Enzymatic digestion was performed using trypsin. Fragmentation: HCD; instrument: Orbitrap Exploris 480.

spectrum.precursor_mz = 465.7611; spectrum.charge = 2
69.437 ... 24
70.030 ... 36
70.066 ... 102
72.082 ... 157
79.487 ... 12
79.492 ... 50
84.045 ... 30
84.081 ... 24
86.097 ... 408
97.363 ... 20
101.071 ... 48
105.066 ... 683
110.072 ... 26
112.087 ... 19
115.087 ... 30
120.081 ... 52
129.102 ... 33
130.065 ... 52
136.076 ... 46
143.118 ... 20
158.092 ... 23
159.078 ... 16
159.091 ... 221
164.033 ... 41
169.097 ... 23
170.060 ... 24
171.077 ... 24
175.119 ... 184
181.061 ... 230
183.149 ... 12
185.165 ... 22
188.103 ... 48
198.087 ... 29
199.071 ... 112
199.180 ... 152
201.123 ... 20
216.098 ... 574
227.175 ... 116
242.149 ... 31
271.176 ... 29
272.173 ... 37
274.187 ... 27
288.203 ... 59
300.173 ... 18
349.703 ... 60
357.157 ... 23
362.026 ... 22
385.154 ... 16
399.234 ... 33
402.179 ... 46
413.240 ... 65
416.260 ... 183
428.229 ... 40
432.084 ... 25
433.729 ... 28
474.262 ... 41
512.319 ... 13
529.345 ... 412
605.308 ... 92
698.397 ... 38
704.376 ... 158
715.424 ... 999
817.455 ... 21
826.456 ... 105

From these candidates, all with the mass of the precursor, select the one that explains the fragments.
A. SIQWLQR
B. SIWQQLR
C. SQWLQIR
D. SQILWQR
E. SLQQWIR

SQWLQIR, choice C. Match counts for b and y ions: 3 for A, 4 for B, 7 for C, 3 for D and 3 for E.

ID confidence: secure, 99%
Assigned peaks:
m/z 715.424: y5
m/z 216.098: b2
m/z 529.345: y4
m/z 86.097: immonium L/I
m/z 159.091: immonium W
m/z 175.119: y1
m/z 416.260: y3
m/z 199.071: b2-NH3
m/z 826.456: y6-NH3
m/z 349.703: y5-NH3^2
m/z 288.203: y2
m/z 188.103: a2
m/z 101.071: immonium Q
m/z 402.179: b3
m/z 428.229: internal QWL
m/z 698.397: y5-NH3
m/z 399.234: y3-NH3
m/z 242.149: internal LQ
m/z 84.045: immonium Q-NH3
m/z 271.176: y2-NH3
m/z 198.087: b2-H2O
m/z 158.092: y1-NH3
m/z 112.087: immonium R-NH3
m/z 385.154: b3-NH3
m/z 512.319: y4-NH3